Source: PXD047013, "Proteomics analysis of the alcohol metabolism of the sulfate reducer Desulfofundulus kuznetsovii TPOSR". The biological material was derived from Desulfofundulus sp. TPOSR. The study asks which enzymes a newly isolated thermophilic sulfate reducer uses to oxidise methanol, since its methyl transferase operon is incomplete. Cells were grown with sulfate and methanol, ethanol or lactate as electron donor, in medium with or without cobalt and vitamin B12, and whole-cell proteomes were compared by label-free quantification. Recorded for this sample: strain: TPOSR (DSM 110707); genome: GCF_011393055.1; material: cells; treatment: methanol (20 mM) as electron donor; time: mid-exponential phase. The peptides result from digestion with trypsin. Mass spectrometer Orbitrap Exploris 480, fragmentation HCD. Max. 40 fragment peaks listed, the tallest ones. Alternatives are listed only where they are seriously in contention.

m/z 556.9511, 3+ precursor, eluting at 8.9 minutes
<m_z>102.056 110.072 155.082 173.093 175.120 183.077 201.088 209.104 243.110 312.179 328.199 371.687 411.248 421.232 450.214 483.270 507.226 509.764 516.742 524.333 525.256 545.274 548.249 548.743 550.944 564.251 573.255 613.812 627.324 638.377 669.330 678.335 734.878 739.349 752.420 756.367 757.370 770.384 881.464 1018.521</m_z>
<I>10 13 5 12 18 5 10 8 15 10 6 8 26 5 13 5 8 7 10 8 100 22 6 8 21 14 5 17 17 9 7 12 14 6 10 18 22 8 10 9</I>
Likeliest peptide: EALEHAHENNIVHR
ID confidence: highly likely, 90%
Modified residues: none; Molecular formula: C70H109N25O23; Error: +11.2 ppm; Explained intensity: 50%; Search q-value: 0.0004; Measured neutral mass: 1667.831 Da; Order not fixed by the main ion series: E1-A2, H5-A6
Ion assignments: a1 (102.056) | Imm-H (110.072) | a2 (173.093) | y1 (175.120) | b2-H2O (183.077) | b2 (201.088) | internal-HA (209.104) | y2 (312.179) | y3 (411.248) | b9-H2O²⁺ (507.226) | y8²⁺ (509.764) | y4 (524.333) | p-H2O³⁺ (550.944) | b10-H2O²⁺ (564.251) | b10²⁺ (573.255) | y10²⁺ (613.812) | y5 (638.377) | y11-H2O²⁺ (669.330) | y11²⁺ (678.335) | y12²⁺ (734.878) | b13-NH3²⁺ (739.349) | y6 (752.420) | y7 (881.464) | y8 (1018.521)